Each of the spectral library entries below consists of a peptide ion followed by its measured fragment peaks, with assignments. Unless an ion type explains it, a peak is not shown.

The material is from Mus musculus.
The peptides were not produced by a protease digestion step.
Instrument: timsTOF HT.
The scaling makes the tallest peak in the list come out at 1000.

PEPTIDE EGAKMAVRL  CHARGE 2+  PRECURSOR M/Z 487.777
(258.106 19) <b(3)> / (271.177 18) <y(2)-NH3> / (288.201 96) <y(2)> / (350.713 104) <y(6)-NH3 2+> / (359.225 174) <y(6) 2+>
(368.189 37) <b(4)-H2O> / (387.272 91) <y(3)> / (388.201 19) <internal GAKM> / (394.742 108) <y(7) 2+> / (413.223 52) <b(8)-H2O 2+>
(422.230 302) <b(8) 2+> / (423.254 167) <y(8) 2+> / (458.252 31) <internal MAVR> / (458.309 455) <y(4)> / (478.772 929) <parent-H2O 2+>
(499.232 157) <b(5)-H2O> / (517.245 45) <b(5)> / (570.268 24) <b(6)-H2O> / (572.328 24) <y(5)-NH3> / (589.351 1000) <y(5)>
(669.339 24) <b(7)-H2O> / (717.447 334) <y(6)> / (788.483 91) <y(7)> / (845.497 21) <y(8)>
Conf.: 99%

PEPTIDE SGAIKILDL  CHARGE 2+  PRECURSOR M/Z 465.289
(216.095 105) <b(3)> / (247.128 271) <y(2)> / (301.187 126) <a(4)> / (329.181 353) <b(4)> / (355.270 224) <internal IKI>
(426.306 254) <internal AIKI> / (457.273 114) <b(5)> / (470.298 379) <internal KILD> / (542.366 239) <a(6)> / (552.352 222) <b(6)-H2O>
(570.361 1000) <b(6)> / (583.382 360) <y(5)-H2O> / (601.394 897) <y(5)> / (683.449 443) <b(7)> / (714.480 713) <y(6)>
(785.506 145) <y(7)> / (798.475 532) <b(8)> / (842.531 110) <y(8)>
Conf.: 99%

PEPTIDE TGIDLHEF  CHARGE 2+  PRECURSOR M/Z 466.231
(239.113 36) <internal HE-CO> / (249.098 71) <internal HE-H2O> / (251.148 49) <internal LH> / (267.108 213) <internal HE> / (286.140 43) <internal GID>
(319.170 47) <b(6) 2+> / (366.177 468) <internal DLH> / (369.177 41) <b(4)-H2O> / (380.193 83) <internal LHE> / (387.200 53) <y(6) 2+>
(432.188 613) <y(3)> / (457.229 35) <parent-H2O 2+> / (479.264 186) <internal IDLH> / (495.220 587) <internal DLHE> / (545.270 326) <y(4)>
(637.325 73) <b(6)> / (642.295 115) <y(5)-H2O> / (660.303 1000) <y(5)> / (738.379 43) <a(7)> / (755.372 39) <y(6)-H2O>
(766.376 52) <b(7)> / (773.383 408) <y(6)> / (812.397 113) <y(7)-H2O> / (830.404 727) <y(7)>
Conf.: 99%

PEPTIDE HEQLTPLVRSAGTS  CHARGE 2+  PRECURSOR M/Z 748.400
(267.110 488) <b(2)> / (395.165 154) <b(3)> / (422.192 105) <y(5)> / (508.253 850) <b(4)> / (537.808 133) <b(9) 2+>
(578.300 59) <y(6)> / (591.290 99) <b(5)-H2O> / (609.301 841) <b(5)> / (616.840 125) <b(11) 2+> / (677.362 102) <y(7)>
(695.873 115) <b(13) 2+> / (739.399 271) <parent-H2O 2+> / (739.876 134) <parent-NH3 2+> / (887.493 1000) <y(9)> / (988.540 324) <y(10)>
(1101.622 117) <y(11)>
Conf.: 99%

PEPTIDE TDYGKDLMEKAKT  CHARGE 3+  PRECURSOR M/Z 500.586
(217.082 69) <b(2)> / (279.667 77) <y(5)-H2O 2+> / (319.197 71) <y(3)> / (401.725 46) <y(7)-H2O 2+> / (428.564 207) <y(11) 3+>
(447.294 123) <y(4)> / (464.216 84) <internal DYGK> / (466.904 48) <y(12) 3+> / (494.586 141) <parent-H2O 3+> / (532.294 119) <y(9) 2+>
(560.807 646) <y(10) 2+> / (576.337 342) <y(5)> / (633.339 216) <y(11)-H2O 2+> / (633.829 56) <y(11)-NH3 2+> / (642.339 1000) <y(11) 2+>
(680.292 178) <b(6)> / (682.329 83) <b(12)-NH3 2+> / (690.842 187) <b(12) 2+> / (699.851 692) <y(12) 2+> / (707.376 287) <y(6)>
(793.374 179) <b(7)> / (820.464 132) <y(7)> / (935.483 117) <y(8)>
Conf.: 99%